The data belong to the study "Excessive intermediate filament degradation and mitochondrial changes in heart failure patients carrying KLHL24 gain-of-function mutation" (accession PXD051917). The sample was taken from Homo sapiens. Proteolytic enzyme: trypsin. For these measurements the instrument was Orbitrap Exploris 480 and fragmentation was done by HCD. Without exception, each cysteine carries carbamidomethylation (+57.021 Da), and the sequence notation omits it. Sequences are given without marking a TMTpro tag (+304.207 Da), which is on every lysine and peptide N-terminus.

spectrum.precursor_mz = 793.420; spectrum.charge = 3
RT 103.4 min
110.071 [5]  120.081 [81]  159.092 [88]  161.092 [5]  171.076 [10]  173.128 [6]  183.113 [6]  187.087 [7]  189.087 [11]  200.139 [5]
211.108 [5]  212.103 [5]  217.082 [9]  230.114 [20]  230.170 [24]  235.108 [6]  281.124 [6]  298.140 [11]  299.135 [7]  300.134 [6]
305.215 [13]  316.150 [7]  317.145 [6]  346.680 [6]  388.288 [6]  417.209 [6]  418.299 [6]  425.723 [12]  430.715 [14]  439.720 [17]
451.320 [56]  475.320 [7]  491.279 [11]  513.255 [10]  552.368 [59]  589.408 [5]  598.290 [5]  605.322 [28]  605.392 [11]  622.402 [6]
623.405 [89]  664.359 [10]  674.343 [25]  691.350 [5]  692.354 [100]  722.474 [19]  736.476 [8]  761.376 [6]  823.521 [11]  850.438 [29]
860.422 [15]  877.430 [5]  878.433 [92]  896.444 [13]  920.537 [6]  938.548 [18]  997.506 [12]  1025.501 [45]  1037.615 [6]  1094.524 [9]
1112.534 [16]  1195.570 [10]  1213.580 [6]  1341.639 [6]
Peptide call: GENSWFSTQVDTVATK, 99%
Elemental formula: C93[13C]14H166N22[15N]4O34
Calculated mass: 2377.2411 Da
Share of listed intensity explained: 82%
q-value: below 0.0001
Protein's organism: Homo sapiens
Interpreted peaks: 692.35 is b4, 878.43 is b5, 623.41 is y3, 159.09 is Imm-W, 120.08 is Imm-F, 552.37 is y2, 451.32 is y1, 1025.50 is b6, 850.44 is a5, 605.32 is b3, 674.34 is b4-H2O, 230.11 is internal TQ, 722.47 is y4, 938.55 is y6, 1112.53 is b7, 860.42 is b5-H2O, 305.22 is whole tag, 997.51 is a6, 491.28 is b2, 823.52 is y5, 298.14 is internal VDT-H2O, 189.09 is internal ST, 605.39 is y3-H2O, 171.08 is internal ST-H2O, 1195.57 is b8-H2O, 664.36 is a4, 1094.52 is b7-H2O, 217.08 is internal DT, 299.14 is internal STQ-H2O, 316.15 is internal VDT, 1037.62 is y7, 317.15 is internal STQ, 235.11 is internal FS, 1341.64 is b9, 920.54 is y6-H2O, 1213.58 is b8, 212.10 is internal TQ-H2O, 161.09 is internal ST-CO